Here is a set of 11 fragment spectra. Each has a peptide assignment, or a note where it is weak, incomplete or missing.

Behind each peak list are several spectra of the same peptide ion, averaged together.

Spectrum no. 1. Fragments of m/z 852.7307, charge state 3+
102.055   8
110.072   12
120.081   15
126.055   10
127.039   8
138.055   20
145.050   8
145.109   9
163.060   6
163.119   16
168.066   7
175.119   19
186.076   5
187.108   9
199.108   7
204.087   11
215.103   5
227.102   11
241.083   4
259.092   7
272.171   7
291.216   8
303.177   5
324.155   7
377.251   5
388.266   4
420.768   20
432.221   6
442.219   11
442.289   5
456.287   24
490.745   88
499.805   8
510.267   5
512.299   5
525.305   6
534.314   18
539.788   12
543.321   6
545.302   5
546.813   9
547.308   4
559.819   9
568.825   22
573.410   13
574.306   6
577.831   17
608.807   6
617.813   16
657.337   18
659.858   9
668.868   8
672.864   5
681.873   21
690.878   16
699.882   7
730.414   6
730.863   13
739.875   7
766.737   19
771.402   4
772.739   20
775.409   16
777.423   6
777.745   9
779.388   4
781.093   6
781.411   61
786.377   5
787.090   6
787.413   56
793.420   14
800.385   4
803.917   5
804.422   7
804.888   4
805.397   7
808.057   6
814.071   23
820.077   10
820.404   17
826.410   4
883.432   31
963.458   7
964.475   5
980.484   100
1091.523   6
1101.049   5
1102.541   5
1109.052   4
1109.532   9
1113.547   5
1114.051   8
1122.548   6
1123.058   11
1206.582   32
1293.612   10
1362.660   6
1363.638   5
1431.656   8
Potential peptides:
- (+144.10)-K(+144.10)RPT(+79.97)SASSS(+79.97)PEPPEFSTFR, probability 45%
- (+144.10)-K(+144.10)RPTS(+79.97)ASSS(+79.97)PEPPEFSTFR, probability 25%
- (+144.10)-K(+144.10)RPT(+79.97)SASS(+79.97)SPEPPEFSTFR, probability 10%
- (+144.10)-K(+144.10)RPT(+79.97)SAS(+79.97)SSPEPPEFSTFR, probability 5%
Localization is not certain.
Peak assignments for the first candidate: imm. E = 102.06 | imm. F = 120.08 | tag ion = 145.11 | y1 = 175.12 | internal PEP = 324.16 | b4-H3PO4²⁺ = 377.25 | b5-H3PO4²⁺ = 420.77 | y7²⁺ = 442.22 | b6-H3PO4²⁺ = 456.29 | y8²⁺ = 490.75 | b7-H3PO4²⁺ = 499.81 | y4 = 510.27 | b7-H2O²⁺ = 539.79 | b8-H3PO4²⁺ = 543.32 | b2 = 573.41 | y5 = 657.34 | b11-H3PO4²⁺ = 739.88 | y6 = 786.38 | precursor-H3PO4³⁺ = 820.08 | precursor-H3PO4³⁺+i = 820.40 | y7 = 883.43 | y8-NH3 = 963.46 | y8-NH3+i = 964.48 | y8 = 980.48 | y9-H2O = 1091.52 | y9 = 1109.53 | y10 = 1206.58

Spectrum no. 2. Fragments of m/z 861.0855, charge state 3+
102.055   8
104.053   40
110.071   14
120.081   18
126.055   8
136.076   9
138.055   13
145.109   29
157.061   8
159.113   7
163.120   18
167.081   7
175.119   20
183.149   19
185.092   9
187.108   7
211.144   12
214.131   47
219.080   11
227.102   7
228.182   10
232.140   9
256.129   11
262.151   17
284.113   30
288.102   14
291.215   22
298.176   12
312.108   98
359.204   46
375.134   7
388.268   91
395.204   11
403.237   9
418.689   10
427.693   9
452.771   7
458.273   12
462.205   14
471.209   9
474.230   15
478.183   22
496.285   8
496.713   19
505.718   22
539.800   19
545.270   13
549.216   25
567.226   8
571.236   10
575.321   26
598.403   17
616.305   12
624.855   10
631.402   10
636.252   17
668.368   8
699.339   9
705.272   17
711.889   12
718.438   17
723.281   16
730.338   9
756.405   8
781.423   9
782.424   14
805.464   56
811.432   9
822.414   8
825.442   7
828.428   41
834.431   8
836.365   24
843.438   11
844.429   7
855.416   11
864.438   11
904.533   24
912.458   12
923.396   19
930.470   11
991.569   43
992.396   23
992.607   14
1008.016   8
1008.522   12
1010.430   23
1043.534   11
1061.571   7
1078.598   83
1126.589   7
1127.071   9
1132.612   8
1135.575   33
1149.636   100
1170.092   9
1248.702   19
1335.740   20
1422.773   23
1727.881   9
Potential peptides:
- (+144.10)-S(+79.97)PSASSLSSMSSVASSVSSK(+144.10)PSR, probability 99%
Elemental formula: C96[13C]6H178N29[15N]2O42PS
Calculated mass: 2580.2346 Da
Peak assignments: imm. M = 104.05 | tag ion = 145.11 | internal SV-CO = 159.11 | internal PS-H2O = 167.08 | y1 = 175.12 | internal PS = 185.09 | internal SV = 187.11 | internal SM = 219.08 | internal PSA = 256.13 | y2 = 262.15 | a1 = 284.11 | b1 = 312.11 | y3 = 359.20 | y6²⁺ = 403.24 | y7²⁺ = 452.77 | b3-H2O = 478.18 | y8²⁺ = 496.29 | y9²⁺ = 539.80 | b4-H2O = 549.22 | b4 = 567.23 | y10²⁺ = 575.32 | y11²⁺ = 624.86 | y4 = 631.40 | b5-H2O = 636.25 | y12²⁺ = 668.37 | y13²⁺ = 711.89 | y5 = 718.44 | b6-H2O = 723.28 | b7-H3PO4 = 756.41 | y6 = 805.46 | precursor-H3PO4³⁺ = 828.43 | b7-H2O = 836.37 | b8-H3PO4 = 843.44 | b8-H3PO4+i = 844.43 | precursor-NH3³⁺ = 855.42 | y16²⁺ = 864.44 | y7 = 904.53 | b8-H2O = 923.40 | b9-H3PO4 = 930.47 | y8 = 991.57 | y19²⁺ = 1008.02 | y19²⁺+i = 1008.52 | b9-H2O = 1010.43 | y20²⁺ = 1043.53 | y9-NH3 = 1061.57 | y9 = 1078.60 | y22-NH3²⁺ = 1127.07 | y10-NH3 = 1132.61 | y22²⁺ = 1135.58 | y10 = 1149.64 | y11 = 1248.70 | y12 = 1335.74 | y13 = 1422.77 | y16 = 1727.88

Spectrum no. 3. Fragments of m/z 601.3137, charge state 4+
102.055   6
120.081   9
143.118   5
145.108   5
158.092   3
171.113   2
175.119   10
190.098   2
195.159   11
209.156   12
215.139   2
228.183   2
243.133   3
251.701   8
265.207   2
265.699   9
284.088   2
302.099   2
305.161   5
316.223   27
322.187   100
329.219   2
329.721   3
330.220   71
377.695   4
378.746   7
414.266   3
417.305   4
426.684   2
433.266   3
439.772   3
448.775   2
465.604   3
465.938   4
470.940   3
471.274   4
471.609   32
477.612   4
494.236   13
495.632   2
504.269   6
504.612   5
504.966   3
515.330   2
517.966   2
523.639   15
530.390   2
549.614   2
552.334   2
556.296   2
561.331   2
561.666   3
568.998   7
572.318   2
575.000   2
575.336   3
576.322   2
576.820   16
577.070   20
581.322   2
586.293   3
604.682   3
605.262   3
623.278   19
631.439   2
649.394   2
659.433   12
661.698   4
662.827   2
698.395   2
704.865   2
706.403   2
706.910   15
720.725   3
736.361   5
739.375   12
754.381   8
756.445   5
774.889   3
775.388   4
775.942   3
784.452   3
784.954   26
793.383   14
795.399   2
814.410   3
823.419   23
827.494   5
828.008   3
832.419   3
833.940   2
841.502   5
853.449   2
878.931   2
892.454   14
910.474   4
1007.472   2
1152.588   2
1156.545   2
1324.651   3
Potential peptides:
- (+144.10)-K(+144.10)LEPAS(+79.97)K(+144.10)EDVGLEGDFR, probability 99%
Elemental formula: C94[13C]9H169N25[15N]3O35P
Calculated mass: 2401.2256 Da
Peak assignments: imm. E = 102.06 | imm. F = 120.08 | internal GL-CO = 143.12 | tag ion = 145.11 | y1-NH3 = 158.09 | internal GL = 171.11 | y1 = 175.12 | b1²⁺ = 209.16 | internal LE-CO = 215.14 | internal LE = 243.13 | b2²⁺ = 265.70 | internal EGD-H2O = 284.09 | internal EGD = 302.10 | y2-NH3 = 305.16 | y2 = 322.19 | b3²⁺ = 330.22 | b4²⁺ = 378.75 | b5²⁺ = 414.27 | b1 = 417.31 | b6-H3PO4²⁺ = 448.78 | y4 = 494.24 | b9³⁺ = 504.27 | b9³⁺+i = 504.61 | b2 = 530.39 | b11³⁺ = 556.30 | precursor-H3PO4⁴⁺ = 576.82 | precursor-H3PO4⁴⁺+i = 577.07 | y5-H2O = 605.26 | y5 = 623.28 | a3 = 631.44 | b8-H3PO4²⁺ = 649.39 | b3 = 659.43 | y11²⁺ = 704.87 | b9-H3PO4²⁺ = 706.91 | y6 = 736.36 | y12-H3PO4²⁺ = 739.38 | b10-H3PO4²⁺ = 756.45 | y13-H3PO4²⁺ = 774.89 | y13-H3PO4²⁺+i = 775.39 | b11-H3PO4²⁺ = 784.95 | y7 = 793.38 | y14-H3PO4²⁺ = 823.42 | b11²⁺ = 833.94 | b12-H3PO4²⁺ = 841.50 | y8 = 892.45 | y9 = 1007.47

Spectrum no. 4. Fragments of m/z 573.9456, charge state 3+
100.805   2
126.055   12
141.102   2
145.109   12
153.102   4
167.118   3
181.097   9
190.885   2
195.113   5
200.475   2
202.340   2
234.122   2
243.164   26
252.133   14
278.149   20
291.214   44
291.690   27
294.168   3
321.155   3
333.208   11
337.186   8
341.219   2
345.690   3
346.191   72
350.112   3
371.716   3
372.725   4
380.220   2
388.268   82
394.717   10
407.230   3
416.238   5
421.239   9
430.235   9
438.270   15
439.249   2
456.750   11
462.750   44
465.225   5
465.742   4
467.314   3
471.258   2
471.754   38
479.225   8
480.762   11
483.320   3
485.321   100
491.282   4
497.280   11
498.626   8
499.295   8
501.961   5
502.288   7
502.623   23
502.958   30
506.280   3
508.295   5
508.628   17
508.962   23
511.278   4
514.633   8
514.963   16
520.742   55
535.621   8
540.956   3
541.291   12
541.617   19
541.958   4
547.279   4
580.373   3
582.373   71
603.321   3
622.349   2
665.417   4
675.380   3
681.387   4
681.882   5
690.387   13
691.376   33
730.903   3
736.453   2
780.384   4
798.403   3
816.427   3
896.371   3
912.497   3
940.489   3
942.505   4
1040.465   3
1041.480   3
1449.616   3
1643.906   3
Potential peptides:
- (+144.10)-HRPSS(+79.97)PAT(+79.97)PPPK(+144.10), probability 98%
Elemental formula: C64[13C]6H116N20[15N]2O24P2
Calculated mass: 1718.8150 Da
Peak assignments: tag ion = 145.11 | internal PP-CO = 167.12 | internal PP = 195.11 | y3²⁺ = 243.16 | y1 = 291.21 | y4²⁺ = 291.69 | y5-H3PO4²⁺ = 333.21 | b5-H3PO4²⁺ = 346.19 | internal PAT(+79.97) = 350.11 | y2 = 388.27 | b6-H3PO4²⁺ = 394.72 | b2-NH3 = 421.24 | b7-H3PO4²⁺ = 430.24 | b2 = 438.27 | y3-H2O = 467.31 | b7²⁺ = 479.23 | y3 = 485.32 | b8-H3PO4²⁺ = 520.74 | precursor-H3PO4³⁺ = 541.29 | precursor-H3PO4³⁺+i = 541.62 | precursor-H3PO4³⁺+2i = 541.96 | y4 = 582.37 | b4 = 622.35 | b5-H3PO4 = 691.38 | y6-H3PO4 = 736.45

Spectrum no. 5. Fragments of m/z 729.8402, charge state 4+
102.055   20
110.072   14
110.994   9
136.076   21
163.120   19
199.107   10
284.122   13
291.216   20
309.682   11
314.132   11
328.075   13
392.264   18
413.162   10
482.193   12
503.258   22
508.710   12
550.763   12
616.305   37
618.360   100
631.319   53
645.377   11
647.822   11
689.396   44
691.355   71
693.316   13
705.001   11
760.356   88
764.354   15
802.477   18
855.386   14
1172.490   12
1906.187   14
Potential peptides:
- (+144.10)-ETQQEPGEES(+79.97)PVPSEEHLAPETK(+144.10), probability 90%
Elemental formula: C115[13C]6H191N30[15N]2O49P
Calculated mass: 2915.3317 Da
Peak assignments: imm. E = 102.06 | imm. H = 110.07 | internal EPG = 284.12 | y1 = 291.22 | y4²⁺ = 309.68 | internal PSE = 314.13 | y2 = 392.26 | internal EPGE = 413.16 | b3 = 503.26 | y4 = 618.36 | b4 = 631.32 | y5 = 689.40 | y11²⁺ = 691.36 | internal PSEEHL = 693.32 | b5 = 760.36 | y6 = 802.48

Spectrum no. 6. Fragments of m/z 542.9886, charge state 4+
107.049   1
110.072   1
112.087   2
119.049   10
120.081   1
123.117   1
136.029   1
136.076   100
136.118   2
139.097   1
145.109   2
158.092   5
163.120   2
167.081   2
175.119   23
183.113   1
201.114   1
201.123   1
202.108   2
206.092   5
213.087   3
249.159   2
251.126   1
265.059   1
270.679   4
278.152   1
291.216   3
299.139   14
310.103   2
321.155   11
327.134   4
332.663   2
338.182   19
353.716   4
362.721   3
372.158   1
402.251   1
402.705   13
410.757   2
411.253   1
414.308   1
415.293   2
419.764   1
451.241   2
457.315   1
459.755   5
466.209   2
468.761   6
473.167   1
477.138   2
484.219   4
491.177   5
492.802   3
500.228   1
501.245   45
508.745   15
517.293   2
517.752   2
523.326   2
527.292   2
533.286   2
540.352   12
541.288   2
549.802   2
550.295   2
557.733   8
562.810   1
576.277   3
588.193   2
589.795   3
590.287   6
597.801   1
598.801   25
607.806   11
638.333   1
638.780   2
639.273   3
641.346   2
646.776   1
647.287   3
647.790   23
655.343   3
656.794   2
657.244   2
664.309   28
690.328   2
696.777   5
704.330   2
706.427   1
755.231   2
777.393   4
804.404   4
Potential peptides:
- (+144.10)-RRT(+79.97)PS(+79.97)PDYDLYYYR, probability 99%
Elemental formula: C89[13C]3H135N24[15N]O32P2
Calculated mass: 2167.9251 Da
Peak assignments: imm. R-NH3 = 112.09 | imm. Y = 136.08 | tag ion = 145.11 | y1-NH3 = 158.09 | y1 = 175.12 | internal PD = 213.09 | y3²⁺ = 251.13 | internal PS(+79.97) = 265.06 | b3-H3PO4²⁺ = 270.68 | internal YY-CO = 299.14 | y2-NH3 = 321.16 | internal YY = 327.13 | y4²⁺ = 332.66 | y2 = 338.18 | b7³⁺ = 372.16 | b5-H3PO4²⁺ = 402.71 | b2 = 457.32 | internal PS(+79.97)PD = 477.14 | y3-NH3 = 484.22 | internal PDYD = 491.18 | y3 = 501.25 | b7-H3PO4²⁺ = 508.75 | b3-H3PO4 = 540.35 | b7²⁺ = 557.73 | b3 = 638.33 | b8²⁺ = 639.27 | y4-NH3 = 647.29 | b9-H3PO4²⁺ = 647.79 | y4 = 664.31 | b9²⁺ = 696.78 | b10-H3PO4²⁺ = 704.33 | internal PS(+79.97)PDYD = 755.23 | y5 = 777.39 | b5-H3PO4 = 804.40

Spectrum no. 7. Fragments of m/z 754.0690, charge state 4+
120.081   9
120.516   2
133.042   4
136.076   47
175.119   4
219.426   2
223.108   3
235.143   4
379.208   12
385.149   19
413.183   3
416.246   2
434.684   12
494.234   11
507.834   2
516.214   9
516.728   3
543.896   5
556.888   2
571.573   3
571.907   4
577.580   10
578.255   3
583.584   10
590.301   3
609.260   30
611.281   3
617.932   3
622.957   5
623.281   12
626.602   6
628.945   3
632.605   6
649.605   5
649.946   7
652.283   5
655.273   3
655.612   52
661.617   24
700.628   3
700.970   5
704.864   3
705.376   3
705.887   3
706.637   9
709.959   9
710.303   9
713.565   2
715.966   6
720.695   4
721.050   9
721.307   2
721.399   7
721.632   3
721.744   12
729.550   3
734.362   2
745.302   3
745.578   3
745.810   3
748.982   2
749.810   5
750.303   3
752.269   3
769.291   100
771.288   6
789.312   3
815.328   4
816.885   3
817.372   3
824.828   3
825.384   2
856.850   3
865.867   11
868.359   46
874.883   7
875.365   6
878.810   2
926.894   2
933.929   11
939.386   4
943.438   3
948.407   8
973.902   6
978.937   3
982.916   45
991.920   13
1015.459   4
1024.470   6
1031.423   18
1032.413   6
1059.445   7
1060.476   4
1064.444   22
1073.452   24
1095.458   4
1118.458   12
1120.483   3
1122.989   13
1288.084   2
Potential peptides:
- (+144.10)-RDS(+79.97)IESSSHEHGTTFSYVC(+57.02)DDGFR, probability 50%
- (+144.10)-RDSIESSS(+79.97)HEHGTTFSYVC(+57.02)DDGFR, probability 15%
- (+144.10)-RDSIESS(+79.97)SHEHGTTFSYVC(+57.02)DDGFR, probability 10%
- (+144.10)-RDSIES(+79.97)SSHEHGTTFSYVC(+57.02)DDGFR, probability 10%
Localization is not certain.
Peak assignments for the first candidate: imm. F = 120.08 | imm. C(cam) = 133.04 | imm. Y = 136.08 | y1 = 175.12 | y3 = 379.21 | y6²⁺ = 385.15 | b5²⁺ = 413.18 | y7²⁺ = 434.68 | y4 = 494.23 | y8²⁺ = 516.21 | b14³⁺ = 583.58 | y5 = 609.26 | b15³⁺ = 632.61 | b16³⁺ = 661.62 | b17³⁺ = 715.97 | b11²⁺ = 745.30 | b11²⁺+i = 745.81 | b18³⁺ = 748.98 | precursor-NH3⁴⁺ = 749.81 | y6-NH3 = 752.27 | y6 = 769.29 | b14-H2O²⁺ = 865.87 | y7 = 868.36 | b14²⁺ = 874.88 | b15-H2O²⁺ = 939.39 | b15²⁺ = 948.41 | b16-H2O²⁺ = 982.92 | b16²⁺ = 991.92 | b17-H3PO4²⁺ = 1024.47 | y8 = 1031.42 | y8+i = 1032.41 | b17-H2O²⁺ = 1064.44 | b17²⁺ = 1073.45 | y9 = 1118.46 | b18²⁺ = 1122.99

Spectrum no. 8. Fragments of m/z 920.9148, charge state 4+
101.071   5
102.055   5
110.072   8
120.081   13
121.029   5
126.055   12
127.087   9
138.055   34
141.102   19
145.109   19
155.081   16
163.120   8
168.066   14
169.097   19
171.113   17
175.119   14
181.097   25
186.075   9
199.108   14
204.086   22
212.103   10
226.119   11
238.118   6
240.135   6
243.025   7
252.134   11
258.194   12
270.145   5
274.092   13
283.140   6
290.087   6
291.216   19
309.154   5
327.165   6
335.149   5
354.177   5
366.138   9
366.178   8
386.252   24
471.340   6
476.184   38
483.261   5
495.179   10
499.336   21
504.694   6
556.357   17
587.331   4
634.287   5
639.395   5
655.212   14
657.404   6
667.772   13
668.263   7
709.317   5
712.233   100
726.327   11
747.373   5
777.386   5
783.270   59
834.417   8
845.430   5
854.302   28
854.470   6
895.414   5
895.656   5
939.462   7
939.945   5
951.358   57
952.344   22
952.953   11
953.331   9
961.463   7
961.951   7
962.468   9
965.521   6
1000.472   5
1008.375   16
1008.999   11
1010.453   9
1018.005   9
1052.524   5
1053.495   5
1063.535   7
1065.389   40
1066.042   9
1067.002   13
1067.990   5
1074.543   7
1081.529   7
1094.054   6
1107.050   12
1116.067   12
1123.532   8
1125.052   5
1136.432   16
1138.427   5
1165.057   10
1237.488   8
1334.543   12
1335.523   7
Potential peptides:
- (+144.10)-LQLGTS(+79.97)QEGQGQTGSHGELLTPTAGGPAAGC(+57.02)C(+57.02)C(+57.02)R, probability 80%
- (+144.10)-LQLGTSQEGQGQTGS(+79.97)HGELLTPTAGGPAAGC(+57.02)C(+57.02)C(+57.02)R, probability 5%
- (+144.10)-LQLGT(+79.97)SQEGQGQTGSHGELLTPTAGGPAAGC(+57.02)C(+57.02)C(+57.02)R, probability 5%
Localization is not certain.
Peak assignments for the first candidate: imm. Q = 101.07 | imm. E = 102.06 | imm. H = 110.07 | internal GP-CO = 127.09 | internal PA-CO = 141.10 | tag ion = 145.11 | internal GP = 155.08 | internal PA = 169.10 | internal LG = 171.11 | y1 = 175.12 | internal TP-H2O = 181.10 | internal TP = 199.11 | internal GGP = 212.10 | internal GPA = 226.12 | internal PAA = 240.14 | internal PTA-H2O = 252.13 | b1 = 258.19 | internal PTA = 270.15 | internal AGGP = 283.14 | internal PTAG = 327.17 | y2 = 335.15 | b2 = 386.25 | a3 = 471.34 | y8²⁺ = 476.18 | y3 = 495.18 | b3 = 499.34 | y9²⁺ = 504.69 | b4 = 556.36 | b5-H2O = 639.40 | y4 = 655.21 | b5 = 657.40 | y13²⁺ = 667.77 | y13²⁺+i = 668.26 | y5 = 712.23 | y6 = 783.27 | y7 = 854.30 | y8 = 951.36 | b18-H3PO4²⁺ = 961.46 | b18-H3PO4²⁺+i = 961.95 | b18-H3PO4²⁺+2i = 962.47 | y9 = 1008.38 | b18²⁺ = 1010.45 | b19-H3PO4²⁺ = 1018.01 | b20-H3PO4²⁺ = 1074.54 | b20²⁺ = 1123.53 | y11 = 1136.43 | b21-H2O²⁺ = 1165.06 | y12 = 1237.49 | y13 = 1334.54

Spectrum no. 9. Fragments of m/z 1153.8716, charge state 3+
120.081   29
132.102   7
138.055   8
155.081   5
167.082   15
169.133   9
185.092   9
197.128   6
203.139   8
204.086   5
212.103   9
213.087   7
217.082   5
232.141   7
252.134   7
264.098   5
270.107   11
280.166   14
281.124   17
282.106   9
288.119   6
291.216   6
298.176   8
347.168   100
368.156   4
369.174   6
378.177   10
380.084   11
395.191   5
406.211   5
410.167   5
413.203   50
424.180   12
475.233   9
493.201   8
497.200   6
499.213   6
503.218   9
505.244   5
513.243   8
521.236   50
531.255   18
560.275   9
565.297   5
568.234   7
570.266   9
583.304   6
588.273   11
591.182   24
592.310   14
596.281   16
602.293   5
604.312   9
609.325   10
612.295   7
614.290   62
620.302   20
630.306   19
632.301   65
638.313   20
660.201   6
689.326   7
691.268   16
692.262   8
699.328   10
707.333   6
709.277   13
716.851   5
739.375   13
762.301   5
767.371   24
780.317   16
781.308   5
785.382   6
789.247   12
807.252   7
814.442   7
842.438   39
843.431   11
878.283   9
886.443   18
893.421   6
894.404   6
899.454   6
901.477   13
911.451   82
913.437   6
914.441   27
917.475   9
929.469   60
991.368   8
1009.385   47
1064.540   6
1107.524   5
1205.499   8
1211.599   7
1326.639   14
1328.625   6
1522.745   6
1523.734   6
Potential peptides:
- (+144.10)-SDPSTPLSPPGPGDVFFPSLDPVPDS(+79.97)PNSEAI, probability 85%
- anything else, probability 15%
Elemental formula: C149[13C]3H228N34[15N]O55P
Calculated mass: 3458.5929 Da
Peak assignments: imm. F = 120.08 | y1 = 132.10 | internal PG = 155.08 | internal PS-H2O = 167.08 | internal PV-CO = 169.13 | internal PS = 185.09 | internal PV = 197.13 | y2 = 203.14 | internal PN = 212.10 | internal DP = 213.09 | internal SE = 217.08 | b1 = 232.14 | internal PPG = 252.13 | internal PGD = 270.11 | internal PLS-H2O = 280.17 | internal SEA = 288.12 | internal PLS = 298.18 | b2 = 347.17 | internal PGDV = 369.17 | internal PDS(+79.97) = 380.08 | internal PPGPG = 406.21 | internal PSLD = 413.20 | internal PGPGD = 424.18 | internal PNSEA = 499.21 | b4-H2O = 513.24 | internal PPGPGD = 521.24 | b4 = 531.26 | internal PSTPLS = 583.30 | internal PDS(+79.97)PN = 591.18 | a5 = 604.31 | internal PSLDPV = 609.33 | y6-H2O = 612.30 | b5-H2O = 614.29 | y6 = 630.31 | b5 = 632.30 | y7-H3PO4 = 699.33 | a7 = 814.44 | b7 = 842.44 | b7+i = 843.43 | a8 = 901.48 | b8-H2O = 911.45 | b8 = 929.47 | y9-H2O = 991.37 | y9 = 1009.39 | y11-H3PO4 = 1107.52 | y11 = 1205.50

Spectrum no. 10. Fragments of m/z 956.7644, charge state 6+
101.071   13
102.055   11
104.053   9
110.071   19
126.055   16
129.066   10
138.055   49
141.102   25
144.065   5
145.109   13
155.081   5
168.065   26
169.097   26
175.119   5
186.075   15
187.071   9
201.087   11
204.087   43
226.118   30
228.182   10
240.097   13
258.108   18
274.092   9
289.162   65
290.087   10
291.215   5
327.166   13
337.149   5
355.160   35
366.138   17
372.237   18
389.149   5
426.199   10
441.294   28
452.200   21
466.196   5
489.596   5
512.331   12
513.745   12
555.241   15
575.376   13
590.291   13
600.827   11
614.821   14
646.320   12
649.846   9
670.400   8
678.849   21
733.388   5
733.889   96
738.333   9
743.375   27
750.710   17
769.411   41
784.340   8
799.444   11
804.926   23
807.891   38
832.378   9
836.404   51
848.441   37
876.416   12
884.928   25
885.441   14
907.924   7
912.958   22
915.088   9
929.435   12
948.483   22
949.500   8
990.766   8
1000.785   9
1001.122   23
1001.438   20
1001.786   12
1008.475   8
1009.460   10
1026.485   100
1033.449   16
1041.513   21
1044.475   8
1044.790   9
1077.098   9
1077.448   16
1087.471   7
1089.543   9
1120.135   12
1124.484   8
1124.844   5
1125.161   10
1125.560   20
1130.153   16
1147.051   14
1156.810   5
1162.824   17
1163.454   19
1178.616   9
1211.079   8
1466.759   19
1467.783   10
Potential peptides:
- (+144.10)-GTK(+144.10)PSTAC(+57.02)HQEEGPPPSQDGAHS(+79.97)DEEMEQPAGEAESAAPAK(+144.10)PPGEELDNR, probability 90%
- (+144.10)-GTK(+144.10)PSTAC(+57.02)HQEEGPPPS(+79.97)QDGAHSDEEMEQPAGEAESAAPAK(+144.10)PPGEELDNR, probability 5%
Localization is not certain.
Elemental formula: C225[13C]9H365N67[15N]3O92PS2
Calculated mass: 5734.5427 Da
Peak assignments for the first candidate: imm. Q = 101.07 | imm. E = 102.06 | imm. M = 104.05 | imm. H = 110.07 | internal GA = 129.07 | internal PA-CO = 141.10 | tag ion = 145.11 | internal GP = 155.08 | internal PA = 169.10 | y1 = 175.12 | internal EG = 187.07 | internal EA = 201.09 | internal QP = 226.12 | internal QE-H2O = 240.10 | internal QE = 258.11 | y2 = 289.16 | internal SAAP = 327.17 | internal EQP-H2O = 337.15 | internal EQP = 355.16 | internal MEQ = 389.15 | internal EQPA = 426.20 | internal PAK(+144.10) = 441.29 | y12³⁺ = 489.60 | internal APAK(+144.10) = 512.33 | y9²⁺ = 513.75 | internal PAGEAE = 555.24 | b3 = 575.38 | b14³⁺ = 590.29 | b9²⁺ = 614.82 | y5 = 646.32 | y10²⁺ = 649.85 | b10²⁺ = 678.85 | y12²⁺ = 733.89 | b11²⁺ = 743.38 | y21³⁺ = 750.71 | y13²⁺ = 769.41 | y14²⁺ = 804.93 | b12²⁺ = 807.89 | y7 = 832.38 | b13²⁺ = 836.40 | y15²⁺ = 848.44 | b14-NH3²⁺ = 876.42 | b14²⁺ = 884.93 | b14²⁺+i = 885.44 | y16²⁺ = 912.96 | y8 = 929.44 | y17²⁺ = 948.48 | y9-H2O = 1008.48 | y9-NH3 = 1009.46 | y9 = 1026.49 | b26³⁺ = 1033.45 | y19²⁺ = 1041.51 | b18²⁺ = 1089.54 | b28³⁺ = 1120.14 | y21²⁺ = 1125.56 | b19²⁺ = 1147.05 | b29³⁺ = 1162.82 | b21²⁺ = 1211.08 | y12 = 1466.76 | y12+i = 1467.78

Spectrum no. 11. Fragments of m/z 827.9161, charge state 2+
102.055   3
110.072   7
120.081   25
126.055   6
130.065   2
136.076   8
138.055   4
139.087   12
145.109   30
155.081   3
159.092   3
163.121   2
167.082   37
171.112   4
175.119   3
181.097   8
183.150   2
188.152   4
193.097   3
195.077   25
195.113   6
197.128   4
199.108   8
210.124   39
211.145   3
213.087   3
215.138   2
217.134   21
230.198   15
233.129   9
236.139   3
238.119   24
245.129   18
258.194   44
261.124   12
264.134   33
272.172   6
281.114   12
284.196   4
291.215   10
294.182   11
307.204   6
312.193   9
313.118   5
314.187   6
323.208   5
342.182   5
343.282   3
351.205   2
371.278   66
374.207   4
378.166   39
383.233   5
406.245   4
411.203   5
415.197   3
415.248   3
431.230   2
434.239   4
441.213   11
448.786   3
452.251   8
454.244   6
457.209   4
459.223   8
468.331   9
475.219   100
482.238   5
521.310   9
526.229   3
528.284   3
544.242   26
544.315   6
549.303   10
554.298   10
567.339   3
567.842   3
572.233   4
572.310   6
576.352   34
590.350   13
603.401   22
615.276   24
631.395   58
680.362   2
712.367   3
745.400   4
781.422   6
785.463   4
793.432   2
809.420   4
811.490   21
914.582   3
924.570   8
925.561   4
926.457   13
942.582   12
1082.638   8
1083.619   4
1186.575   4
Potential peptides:
- (+144.10)-LLPYPTLAS(+79.97)PPFD, probability 99%
Elemental formula: C74[13C]3H116N14[15N]O23P
Calculated mass: 1653.8177 Da
Peak assignments: imm. F = 120.08 | imm. Y = 136.08 | tag ion = 145.11 | internal PT-CO = 171.11 | internal PT-H2O = 181.10 | internal LP-CO = 183.15 | internal PP = 195.11 | internal TL-H2O = 197.13 | internal PT = 199.11 | internal LP = 211.15 | internal TL = 215.14 | internal PF-CO = 217.13 | a1 = 230.20 | internal PY-CO = 233.13 | internal PF = 245.13 | b1 = 258.19 | internal PY = 261.12 | y2 = 281.11 | internal PTL-H2O = 294.18 | internal PTL = 312.19 | internal PPF = 342.18 | a2 = 343.28 | b2 = 371.28 | internal LPY = 374.21 | y3 = 378.17 | internal PTLA = 383.23 | y4-H2O = 457.21 | internal PYPT = 459.22 | b3 = 468.33 | y4 = 475.22 | y5-H3PO4 = 544.24 | internal PYPTL = 572.31 | a4 = 603.40 | y6-H3PO4 = 615.28 | b4 = 631.40 | b6-H2O = 811.49 | a7 = 914.58 | b7-H2O = 924.57 | b7-H2O+i = 925.56 | y9-H3PO4 = 926.46 | b7 = 942.58 | b9-H3PO4 = 1082.64 | y11-H3PO4 = 1186.58

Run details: Material from Mus musculus was analysed. Fragmentation: HCD.